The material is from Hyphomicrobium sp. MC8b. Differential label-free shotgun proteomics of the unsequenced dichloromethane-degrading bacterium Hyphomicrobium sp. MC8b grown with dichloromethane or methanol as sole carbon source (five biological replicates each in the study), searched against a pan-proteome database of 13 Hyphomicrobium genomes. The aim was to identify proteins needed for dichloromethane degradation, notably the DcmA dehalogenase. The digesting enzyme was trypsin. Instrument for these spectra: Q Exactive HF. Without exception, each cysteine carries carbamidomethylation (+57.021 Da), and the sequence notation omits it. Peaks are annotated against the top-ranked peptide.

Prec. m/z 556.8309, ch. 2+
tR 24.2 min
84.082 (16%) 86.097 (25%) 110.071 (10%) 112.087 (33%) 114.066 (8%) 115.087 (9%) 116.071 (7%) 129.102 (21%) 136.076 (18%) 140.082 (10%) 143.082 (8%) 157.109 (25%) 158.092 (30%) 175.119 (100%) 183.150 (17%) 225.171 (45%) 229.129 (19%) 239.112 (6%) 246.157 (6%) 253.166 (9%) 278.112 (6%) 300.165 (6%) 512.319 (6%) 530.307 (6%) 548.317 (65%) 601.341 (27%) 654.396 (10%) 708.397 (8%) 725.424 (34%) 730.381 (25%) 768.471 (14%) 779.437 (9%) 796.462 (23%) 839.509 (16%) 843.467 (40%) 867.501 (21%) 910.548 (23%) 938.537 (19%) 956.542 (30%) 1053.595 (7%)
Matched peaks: 86.097 (imm. L/I); 112.087 (imm. R-NH3); 115.087 (internal-AA-CO); 143.082 (internal-AA); 157.109 (y1-H2O); 158.092 (y1-NH3); 175.119 (y1); 229.129 (y2-NH3); 246.157 (y2); 253.166 (b2-NH3); 300.165 (y3-NH3); 512.319 (b4); 530.307 (y6); 548.317 (precursor-NH3(2+)); 601.341 (y7); 654.396 (b6); 708.397 (b7-NH3); 725.424 (b7); 730.381 (y8); 768.471 (a8); 779.437 (b8-NH3); 796.462 (b8); 839.509 (a9); 843.467 (y9); 867.501 (b9); 910.548 (a10); 938.537 (b10); 956.542 (y10)
Proposed sequence: RILEAAAAAAR
Certainty: firm
Mods: none | Monoisotopic mass: 1111.6462 Da | Share of listed intensity explained: 79% | Bonds covered: 10 of 10 | Observed mass: 1111.647 Da | Order not shown by the fragments: none